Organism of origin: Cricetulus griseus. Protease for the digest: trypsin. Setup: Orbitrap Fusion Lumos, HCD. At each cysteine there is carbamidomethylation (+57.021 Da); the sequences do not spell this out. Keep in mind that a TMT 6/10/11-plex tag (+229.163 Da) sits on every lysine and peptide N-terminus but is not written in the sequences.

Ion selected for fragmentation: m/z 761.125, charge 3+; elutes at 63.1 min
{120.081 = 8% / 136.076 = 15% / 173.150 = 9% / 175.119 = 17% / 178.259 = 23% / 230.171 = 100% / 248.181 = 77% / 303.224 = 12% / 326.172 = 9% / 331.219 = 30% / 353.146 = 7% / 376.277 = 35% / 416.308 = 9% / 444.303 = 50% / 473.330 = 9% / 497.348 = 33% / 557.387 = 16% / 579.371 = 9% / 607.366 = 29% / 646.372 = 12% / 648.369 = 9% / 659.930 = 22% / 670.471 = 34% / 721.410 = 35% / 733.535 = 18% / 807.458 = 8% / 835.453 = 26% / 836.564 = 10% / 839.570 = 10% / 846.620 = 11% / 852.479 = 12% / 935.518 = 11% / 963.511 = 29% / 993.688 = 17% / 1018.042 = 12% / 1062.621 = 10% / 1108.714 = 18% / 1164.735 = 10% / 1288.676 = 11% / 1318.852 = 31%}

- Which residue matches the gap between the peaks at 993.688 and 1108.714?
  The gap is 115.026, which matches aspartate (D), residue mass 115.027.

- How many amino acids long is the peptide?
  13 amino acid residues.

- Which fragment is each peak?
  * 230.171 = whole tag
* 444.303 = b2
* 376.277 = y1
* 721.410 = b4
* 497.348 = y4(2+)
* 1318.852 = y7
* 331.219 = b1
* 607.366 = b3
* 963.511 = b6
* 835.453 = b5
* 659.930 = y7(2+)
* 1108.714 = y5
* 733.535 = y2
* 993.688 = y4
* 136.076 = imm. Y
* 303.224 = a1
* 1288.676 = b9
* 935.518 = a6
* 846.620 = y3
* 416.308 = a2
* 579.371 = a3
* 326.172 = int. PID
* 120.081 = imm. F
* 807.458 = a5

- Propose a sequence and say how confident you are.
  TLYNNQPIDFLKK
Confidence: secure, 99%

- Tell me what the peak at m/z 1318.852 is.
  Peak at m/z 1318.852, assigned y7: the last 7 residues (PIDFLKK), charge 1+.

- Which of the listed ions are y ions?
  y1, y2, y3, y4, y5 and y7.

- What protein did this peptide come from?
  Bleomycin hydrolase (A0A8C2LWQ4), residues 298 to 310; it is shared, with other genes numbering 2.

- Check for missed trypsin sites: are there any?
  It contains 1, located after K12.